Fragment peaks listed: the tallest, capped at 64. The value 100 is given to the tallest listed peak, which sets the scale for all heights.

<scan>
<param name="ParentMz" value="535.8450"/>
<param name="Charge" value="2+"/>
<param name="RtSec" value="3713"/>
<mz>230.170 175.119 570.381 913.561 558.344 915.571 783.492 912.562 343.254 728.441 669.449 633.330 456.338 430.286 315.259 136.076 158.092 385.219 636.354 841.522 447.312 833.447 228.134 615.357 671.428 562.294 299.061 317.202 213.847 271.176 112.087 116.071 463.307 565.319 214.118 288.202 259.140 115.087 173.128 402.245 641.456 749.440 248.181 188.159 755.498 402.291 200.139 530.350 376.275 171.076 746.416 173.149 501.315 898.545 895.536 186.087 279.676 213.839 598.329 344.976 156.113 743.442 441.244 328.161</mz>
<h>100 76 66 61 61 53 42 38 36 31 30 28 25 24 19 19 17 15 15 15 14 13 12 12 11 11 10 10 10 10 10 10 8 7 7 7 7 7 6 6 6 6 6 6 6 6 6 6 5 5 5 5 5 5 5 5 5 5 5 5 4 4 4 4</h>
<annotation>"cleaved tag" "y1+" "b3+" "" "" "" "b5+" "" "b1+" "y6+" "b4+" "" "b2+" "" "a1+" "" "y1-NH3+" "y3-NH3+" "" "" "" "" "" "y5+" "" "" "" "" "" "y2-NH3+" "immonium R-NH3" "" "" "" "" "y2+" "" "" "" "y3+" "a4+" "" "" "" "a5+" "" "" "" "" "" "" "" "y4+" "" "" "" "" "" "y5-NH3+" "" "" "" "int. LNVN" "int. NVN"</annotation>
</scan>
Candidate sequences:
1) [TMT6plex]-LLNVNIR, 99%
Formula: C45[13C]4H88N13[15N]O12
Theoretical neutral mass: 1069.6811 Da
Precursor error: -5.2 ppm
Share of listed intensity explained: 49%
Bonds covered: 6 of 6
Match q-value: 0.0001
Precursor neutral mass: 1069.675 Da
Order not shown by the fragments: none

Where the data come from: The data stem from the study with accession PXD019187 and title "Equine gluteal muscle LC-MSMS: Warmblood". Origin (species): Equus caballus. Conditions of this sample: strain: Warmblood; material: gluteus medius muscle; mixed groups: myofibrillar myopathy and control horses in one TMT10 set; extract: RIPA buffer protein extract, tryptic peptides. Enzyme: trypsin. Spectra from Q Exactive HF.